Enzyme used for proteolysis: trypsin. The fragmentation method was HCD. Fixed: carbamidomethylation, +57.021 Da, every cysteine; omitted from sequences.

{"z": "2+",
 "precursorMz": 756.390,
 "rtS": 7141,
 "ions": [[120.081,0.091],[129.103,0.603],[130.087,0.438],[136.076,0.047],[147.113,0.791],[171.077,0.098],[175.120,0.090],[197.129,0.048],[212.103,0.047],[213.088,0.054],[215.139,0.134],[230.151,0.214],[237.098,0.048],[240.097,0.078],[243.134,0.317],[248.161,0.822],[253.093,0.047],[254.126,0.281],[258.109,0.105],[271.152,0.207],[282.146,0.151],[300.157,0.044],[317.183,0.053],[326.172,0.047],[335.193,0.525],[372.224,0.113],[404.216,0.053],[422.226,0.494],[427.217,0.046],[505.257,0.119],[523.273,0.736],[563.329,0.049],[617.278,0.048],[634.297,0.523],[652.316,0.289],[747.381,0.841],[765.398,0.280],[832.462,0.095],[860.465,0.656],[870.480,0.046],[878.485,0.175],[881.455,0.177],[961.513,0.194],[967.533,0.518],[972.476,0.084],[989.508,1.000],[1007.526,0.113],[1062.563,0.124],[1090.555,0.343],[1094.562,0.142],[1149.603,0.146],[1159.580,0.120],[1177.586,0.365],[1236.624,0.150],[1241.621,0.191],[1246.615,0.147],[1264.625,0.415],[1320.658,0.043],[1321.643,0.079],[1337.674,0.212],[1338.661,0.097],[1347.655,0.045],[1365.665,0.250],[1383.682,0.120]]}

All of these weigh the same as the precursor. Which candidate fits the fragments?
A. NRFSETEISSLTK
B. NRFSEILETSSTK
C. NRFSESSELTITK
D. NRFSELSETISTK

B, i.e. NRFSEILETSSTK.

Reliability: firm, 99%
Peak annotations: 147.113 [y1 +K], 248.161 [y2 +T], 335.193 [y3 +S], 422.226 [y4 +S], 523.273 [y5 +T], 652.316 [y6 +E], 765.398 [y7 +L], 878.485 [y8 +I], 1007.526 [y9 +E], 1094.562 [y10 +S], 1241.621 [y11 +F], 271.152 [b2 +NR], 505.257 [b4 +FS], 634.297 [b5 +E], 747.381 [b6 +I], 860.465 [b7 +L], 989.508 [b8 +E], 1090.555 [b9 +T], 1177.586 [b10 +S], 1264.625 [b11 +S], 1365.665 [b12 +T], 129.103 [y1-H2O], 130.087 [y1-NH3], 230.151 [y2-H2O], 317.183 [y3-H2O], 404.216 [y4-H2O], 254.126 [b2-NH3], 972.476 [b8-NH3], 1159.580 [b10-H2O], 1246.615 [b11-H2O], 1347.655 [b12-H2O], 961.513 [a8], 1062.563 [a9], 1236.624 [a11], 1337.674 [a12], 215.139 [int EI-CO], 243.134 [int EI], 120.081 [imm(F)]